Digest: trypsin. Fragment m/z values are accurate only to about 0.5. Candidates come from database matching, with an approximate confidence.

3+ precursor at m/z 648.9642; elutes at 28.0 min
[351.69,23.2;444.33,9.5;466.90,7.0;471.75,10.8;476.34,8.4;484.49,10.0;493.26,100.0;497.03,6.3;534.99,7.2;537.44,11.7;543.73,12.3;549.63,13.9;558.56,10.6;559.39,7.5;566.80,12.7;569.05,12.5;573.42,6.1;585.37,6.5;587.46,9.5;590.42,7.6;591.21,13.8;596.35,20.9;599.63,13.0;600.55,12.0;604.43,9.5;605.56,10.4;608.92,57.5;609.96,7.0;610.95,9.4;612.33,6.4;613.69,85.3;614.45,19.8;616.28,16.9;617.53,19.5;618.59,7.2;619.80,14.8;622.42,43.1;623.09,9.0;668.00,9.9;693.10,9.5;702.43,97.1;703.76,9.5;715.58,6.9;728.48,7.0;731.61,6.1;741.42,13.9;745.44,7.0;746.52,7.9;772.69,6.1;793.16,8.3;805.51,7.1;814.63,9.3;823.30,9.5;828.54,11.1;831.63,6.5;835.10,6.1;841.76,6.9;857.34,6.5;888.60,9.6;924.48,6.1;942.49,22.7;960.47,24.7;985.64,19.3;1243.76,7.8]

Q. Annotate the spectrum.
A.
y4: 476.34
y9-H2O^2: 484.49
y9^2: 493.26
y10-H2O^2: 534.99
y10^2: 543.73
y11^2 or y5-H2O: 587.46
b6-H2O: 596.35
y5: 605.56
b13-H2O^2: 613.69
b13^2: 622.42
y6: 702.43
b8: 772.69
y16-H2O^2 or y7-NH3: 814.63
y16^2: 823.30
y7: 831.63
y8: 888.60
b10-H2O: 942.49
b10: 960.47
y9: 985.64
b13: 1243.76

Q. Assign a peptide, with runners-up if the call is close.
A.
  EAVQGEGTSTPGEPEATER	99%

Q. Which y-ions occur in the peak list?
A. y4, y5, y6, y7, y8, y9, y10 and y16.

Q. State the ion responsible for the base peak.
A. The m/z 493.26 peak is y9^2, meaning the last 9 residues (PGEPEATER), charge 2+.